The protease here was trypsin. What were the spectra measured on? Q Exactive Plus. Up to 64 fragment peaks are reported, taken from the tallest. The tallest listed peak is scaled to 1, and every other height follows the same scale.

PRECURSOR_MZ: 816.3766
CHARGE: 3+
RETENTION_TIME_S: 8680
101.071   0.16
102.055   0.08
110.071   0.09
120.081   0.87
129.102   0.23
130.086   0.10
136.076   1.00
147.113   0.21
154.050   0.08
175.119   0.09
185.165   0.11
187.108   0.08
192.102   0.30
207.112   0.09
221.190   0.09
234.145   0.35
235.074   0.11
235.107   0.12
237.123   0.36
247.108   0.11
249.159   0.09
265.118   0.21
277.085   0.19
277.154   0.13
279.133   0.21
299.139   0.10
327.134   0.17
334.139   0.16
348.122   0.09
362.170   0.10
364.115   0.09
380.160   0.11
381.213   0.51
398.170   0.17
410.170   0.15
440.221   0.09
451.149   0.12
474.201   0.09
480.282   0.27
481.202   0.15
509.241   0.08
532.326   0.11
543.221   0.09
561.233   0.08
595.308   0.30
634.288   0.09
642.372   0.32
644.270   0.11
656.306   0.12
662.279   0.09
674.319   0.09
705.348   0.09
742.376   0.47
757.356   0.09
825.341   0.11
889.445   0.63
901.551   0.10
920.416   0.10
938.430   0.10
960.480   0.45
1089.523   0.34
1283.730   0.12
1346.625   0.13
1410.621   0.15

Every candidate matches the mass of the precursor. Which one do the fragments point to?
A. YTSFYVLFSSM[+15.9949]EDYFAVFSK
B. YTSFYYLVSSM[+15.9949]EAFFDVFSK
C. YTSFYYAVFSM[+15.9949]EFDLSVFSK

(B)

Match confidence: 0.99
Peak identities: 147.113 y1, 234.145 y2, 381.213 y3, 480.282 y4, 595.308 y5, 742.376 y6, 889.445 y7, 960.480 y8, 1089.523 y9, 1410.621 y12, 265.118 b2, 662.279 b5, 825.341 b6, 938.430 b7, 129.102 y1-H2O, 130.086 y1-NH3, 1346.625 y12-CH4SO, 247.108 b2-H2O, 334.139 b3-H2O, 644.270 b5-H2O, 920.416 b7-H2O, 237.123 a2, 634.288 a5, 187.108 int VS, 207.112 int SF-CO, 235.074 int SM[+15.9949], 235.107 int SF, 249.159 int YL-CO, 277.085 int M[+15.9949]E, 277.154 int YL, 299.139 int YY-CO, 327.134 int YY, 348.122 int M[+15.9949]EA, 362.170 int FDV, 364.115 int SM[+15.9949]E, 380.160 int SFY-H2O, 398.170 int SFY, 410.170 int FFD, 451.149 int SSM[+15.9949]E, 474.201 int FYY, 509.241 int FFDV, 561.233 int SFYY, 102.055 imm(E), 120.081 imm(F), 136.076 imm(Y)